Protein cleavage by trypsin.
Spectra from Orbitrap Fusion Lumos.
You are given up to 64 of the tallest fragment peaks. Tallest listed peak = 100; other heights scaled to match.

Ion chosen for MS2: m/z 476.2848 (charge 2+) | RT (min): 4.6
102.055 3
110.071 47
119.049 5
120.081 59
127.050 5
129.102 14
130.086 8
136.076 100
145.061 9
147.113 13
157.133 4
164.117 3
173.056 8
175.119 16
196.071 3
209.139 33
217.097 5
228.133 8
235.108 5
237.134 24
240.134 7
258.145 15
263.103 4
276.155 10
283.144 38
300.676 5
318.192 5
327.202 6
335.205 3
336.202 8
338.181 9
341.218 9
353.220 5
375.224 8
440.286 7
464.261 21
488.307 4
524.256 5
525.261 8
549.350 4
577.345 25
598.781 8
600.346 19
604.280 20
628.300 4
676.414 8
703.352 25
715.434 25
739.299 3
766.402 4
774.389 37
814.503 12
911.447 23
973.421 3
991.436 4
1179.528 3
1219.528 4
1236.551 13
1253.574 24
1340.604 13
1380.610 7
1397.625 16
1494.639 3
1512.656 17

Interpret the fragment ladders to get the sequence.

Given a precursor m/z of 476.2848 and a charge of 2+, the neutral mass equals 950.555 Da.

y ladder as read from the C-terminus, with water plus a proton (19.018) as the base:
y1 147.113: +128.095 = K
y2 276.155: +129.042 = E
y3 375.224: +99.069 = V
y4 488.307: +113.083 = L/I
y6 715.434: +227.127 = a gap that may be A + R, or L/I + N, or Q + V (this step gives no order)
y7 814.503: +99.069 = V
Between the last y ion and the whole peptide (MH+): 137.06 = H

b series read N-terminus first; origin at a proton (1.007):
b2 237.134: +236.127 = a gap that may be H + V (this step gives no order)
b3 336.202: +99.068 = V
b4 464.261: +128.059 = Q
b5 577.345: +113.084 = L/I
b6 676.414: +99.069 = V
Step from the final b ion to the whole peptide (MH+ - H2O): 257.14 = a gap that may be E + K, or R + T (this step gives no order)

The spectrum is assigned to HVVQIVEK, calculated mass 950.555 Da. Telling L from I takes more than these masses.

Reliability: confident, 99%
Explained peaks: imm(E) (102.06) | imm(H) (110.07) | y1-H2O (129.10) | y1-NH3 (130.09) | y1 (147.11) | a2 (209.14) | b2 (237.13) | y2-H2O (258.15) | y2 (276.16) | b3-H2O (318.19) | internal-VVQ (327.20) | b3 (336.20) | internal-VQI (341.22) | y3 (375.22) | internal-VVQI (440.29) | b4 (464.26) | y4 (488.31) | a5 (549.35) | b5 (577.35) | b6 (676.41) | y6 (715.43) | y7 (814.50)